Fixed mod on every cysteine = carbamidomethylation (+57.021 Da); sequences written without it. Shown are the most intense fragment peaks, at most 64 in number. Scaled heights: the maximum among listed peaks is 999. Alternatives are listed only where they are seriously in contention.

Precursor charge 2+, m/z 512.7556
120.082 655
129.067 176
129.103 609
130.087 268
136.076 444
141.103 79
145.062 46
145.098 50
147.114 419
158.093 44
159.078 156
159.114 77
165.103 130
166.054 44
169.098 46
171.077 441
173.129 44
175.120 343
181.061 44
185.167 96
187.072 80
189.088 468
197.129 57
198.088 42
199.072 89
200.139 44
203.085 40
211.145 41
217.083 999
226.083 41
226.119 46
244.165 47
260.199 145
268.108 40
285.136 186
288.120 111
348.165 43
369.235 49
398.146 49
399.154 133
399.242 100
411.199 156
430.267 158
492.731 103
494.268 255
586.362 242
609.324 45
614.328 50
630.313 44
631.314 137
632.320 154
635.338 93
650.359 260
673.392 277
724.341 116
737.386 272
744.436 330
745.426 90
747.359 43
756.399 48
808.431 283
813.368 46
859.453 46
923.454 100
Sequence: TDASGVSM(ox)LK
P(correct): 99%
Modified residues: oxidation on M8
Monoisotopic mass: 1023.4907 Da
Mass error: +5.8 ppm
Explained intensity: 51%
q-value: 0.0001
Measured neutral mass: 1023.497 Da
Order taken from the database: G5-V6, S7-M8
Assignments:
- 147.114: y1
- 260.199: y2
- 494.268: y4
- 650.359: y6
- 737.386: y7
- 808.431: y8
- 923.454: y9
- 217.083: b2
- 288.120: b3
- 129.103: y1-H2O
- 130.087: y1-NH3
- 430.267: y4-CH4SO
- 586.362: y6-CH4SO
- 673.392: y7-CH4SO
- 744.436: y8-CH4SO
- 859.453: y9-CH4SO
- 199.072: b2-H2O
- 189.088: a2

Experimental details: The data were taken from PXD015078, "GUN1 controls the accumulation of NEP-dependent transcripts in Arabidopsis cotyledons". Sample: Arabidopsis thaliana. The sample: strain: Col-0; genotype: wild type; material: seedlings (cotyledons); treatment: lincomycin; time: 6 days after sowing; extract: soluble protein fraction. The digestion used trypsin. For these measurements the instrument was Q Exactive.